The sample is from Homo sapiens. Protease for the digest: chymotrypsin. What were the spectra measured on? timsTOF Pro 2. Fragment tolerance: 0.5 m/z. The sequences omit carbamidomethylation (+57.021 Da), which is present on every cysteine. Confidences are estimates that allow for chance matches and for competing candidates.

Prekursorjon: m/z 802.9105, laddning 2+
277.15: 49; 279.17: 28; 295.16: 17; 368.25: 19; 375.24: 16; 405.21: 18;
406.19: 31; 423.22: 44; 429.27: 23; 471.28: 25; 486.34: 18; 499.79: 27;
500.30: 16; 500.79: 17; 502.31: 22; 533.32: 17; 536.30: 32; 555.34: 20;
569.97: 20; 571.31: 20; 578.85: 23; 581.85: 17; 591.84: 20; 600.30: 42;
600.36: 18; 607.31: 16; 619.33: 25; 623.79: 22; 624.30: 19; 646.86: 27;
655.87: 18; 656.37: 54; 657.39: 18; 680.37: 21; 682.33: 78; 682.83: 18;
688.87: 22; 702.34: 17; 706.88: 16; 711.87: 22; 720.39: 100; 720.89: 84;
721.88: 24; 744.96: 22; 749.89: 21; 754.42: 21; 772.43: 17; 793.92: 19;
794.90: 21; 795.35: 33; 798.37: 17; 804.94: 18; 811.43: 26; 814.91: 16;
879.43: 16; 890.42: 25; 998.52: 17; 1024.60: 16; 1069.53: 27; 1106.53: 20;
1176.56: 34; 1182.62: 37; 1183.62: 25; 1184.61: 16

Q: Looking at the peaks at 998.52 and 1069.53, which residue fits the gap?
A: Observed 71.01, residue mass 71.04, matched to alanine (A).

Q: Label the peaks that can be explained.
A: [(720.39, "b14++"), (277.15, "y2-H2O"), (423.22, "y3"), (1182.62, "b12"), (1176.56, "y11"), (536.30, "y4"), (406.19, "y3-NH3"), (1069.53, "b11"), (1183.62, "b12 isotope"), (890.42, "y8"), (429.27, "b4"), (688.87, "y13++"), (754.42, "b8-H2O"), (793.92, "parent-H2O++"), (405.21, "y3-H2O"), (772.43, "b8"), (998.52, "b10"), (295.16, "y2"), (500.30, "b5"), (607.31, "y5")]

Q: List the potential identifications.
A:
  LDSLASKGPEALQEF (firm, 99%)

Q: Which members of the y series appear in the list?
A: y2, y3, y4, y5, y8, y11 and y13.

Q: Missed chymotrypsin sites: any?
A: 3, located after L1, L4 and L12.

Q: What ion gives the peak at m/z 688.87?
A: For m/z 688.87, the assignment is y13++: the last 13 residues (SLASKGPEALQEF), charge 2+.

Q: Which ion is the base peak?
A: m/z 720.39 is assigned as b14++, that is, the first 14 residues (LDSLASKGPEALQE), charge 2+.